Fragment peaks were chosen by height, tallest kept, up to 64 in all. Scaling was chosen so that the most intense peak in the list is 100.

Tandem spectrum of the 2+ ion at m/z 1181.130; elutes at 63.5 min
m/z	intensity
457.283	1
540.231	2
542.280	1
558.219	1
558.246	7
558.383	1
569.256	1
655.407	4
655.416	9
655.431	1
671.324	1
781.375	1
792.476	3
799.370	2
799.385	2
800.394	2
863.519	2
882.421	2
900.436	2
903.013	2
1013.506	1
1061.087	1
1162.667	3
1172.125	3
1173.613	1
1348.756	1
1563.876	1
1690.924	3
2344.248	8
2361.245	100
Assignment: EIADEIGATLWADIAHPAGLVAK, probability 0.90
Modified residues: none
Elemental formula: C107H169N27O33
Cleavages seen: 9 of 22
Source protein: Serine hydroxymethyltransferase (glyA, A0A3M7TFI4)
Residues: 178-200
Taxon: Chryseobacterium nematophagum
Observed mass: 2360.245 Da
Residues the ladder does not order: E1-E5, G7-A8, A12-I14, P17-K23
Peaks accounted for: 2361.245: prec, 655.416: y7, 558.246: b5, 1690.924: y17, 1162.667: y12, 1172.125: prec-H2O^2, 792.476: y8, 540.231: b5-H2O, 900.436: b9, 882.421: b9-H2O, 863.519: y9, 799.385: b8, 1013.506: b10, 671.324: b6, 1348.756: y13, 781.375: b8-H2O

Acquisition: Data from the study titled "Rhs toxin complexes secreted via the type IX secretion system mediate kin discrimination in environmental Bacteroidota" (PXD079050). The origin of the sample is Chryseobacterium nematophagum. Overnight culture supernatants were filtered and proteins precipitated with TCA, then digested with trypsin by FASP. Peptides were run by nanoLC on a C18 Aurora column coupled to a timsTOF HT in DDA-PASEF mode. The sample: material: culture supernatant (secreted proteins); time: overnight culture; extract: TCA precipitation. The protein sample was treated with trypsin for digestion. Acquisition instrument: timsTOF HT.